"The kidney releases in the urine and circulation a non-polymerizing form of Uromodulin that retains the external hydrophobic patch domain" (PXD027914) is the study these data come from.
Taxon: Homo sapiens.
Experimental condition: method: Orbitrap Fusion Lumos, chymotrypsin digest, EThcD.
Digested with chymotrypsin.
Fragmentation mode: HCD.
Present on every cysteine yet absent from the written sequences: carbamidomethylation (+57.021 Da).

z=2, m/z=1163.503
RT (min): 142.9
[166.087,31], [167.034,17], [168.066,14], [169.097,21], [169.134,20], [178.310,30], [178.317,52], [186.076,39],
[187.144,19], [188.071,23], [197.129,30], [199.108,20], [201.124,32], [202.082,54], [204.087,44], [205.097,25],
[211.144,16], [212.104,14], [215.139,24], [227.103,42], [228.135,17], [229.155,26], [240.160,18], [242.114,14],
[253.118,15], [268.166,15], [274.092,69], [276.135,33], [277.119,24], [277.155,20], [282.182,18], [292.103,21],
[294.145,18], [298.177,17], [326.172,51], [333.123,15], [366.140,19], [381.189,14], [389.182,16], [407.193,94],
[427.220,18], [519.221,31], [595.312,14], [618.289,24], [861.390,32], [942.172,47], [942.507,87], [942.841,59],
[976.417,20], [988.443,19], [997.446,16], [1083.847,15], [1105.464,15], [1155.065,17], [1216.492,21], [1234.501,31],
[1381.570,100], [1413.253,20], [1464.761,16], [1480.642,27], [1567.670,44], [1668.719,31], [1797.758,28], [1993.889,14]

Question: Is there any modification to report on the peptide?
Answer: No, there is none to report.

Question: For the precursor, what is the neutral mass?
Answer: Applying (m/z − 1.00728) × 2 yields 2324.991 Da.

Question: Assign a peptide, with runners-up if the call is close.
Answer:
#1 SNMPVETSVFEEDGWVTDHF | very strong

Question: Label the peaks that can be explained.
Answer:
1381.57 → y11
202.08 → b2
326.17 → internal PVE
1567.67 → y13
861.39 → y7
1668.72 → y14
166.09 → y1
519.22 → y4
1234.50 → y10
1797.76 → y15
1480.64 → y12
618.29 → y5
1216.49 → y10-18
976.42 → y8
988.44 → y17-18^2+
427.22 → internal PVET
997.45 → y17^2+
1105.46 → y9
333.12 → b3
1993.89 → y17

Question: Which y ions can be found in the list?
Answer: y1, y4, y5, y7, y8, y9, y10, y11, y12, y13, y14, y15 and y17.

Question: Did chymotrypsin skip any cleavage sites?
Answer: 2, on the C-terminal side of F10 and W15.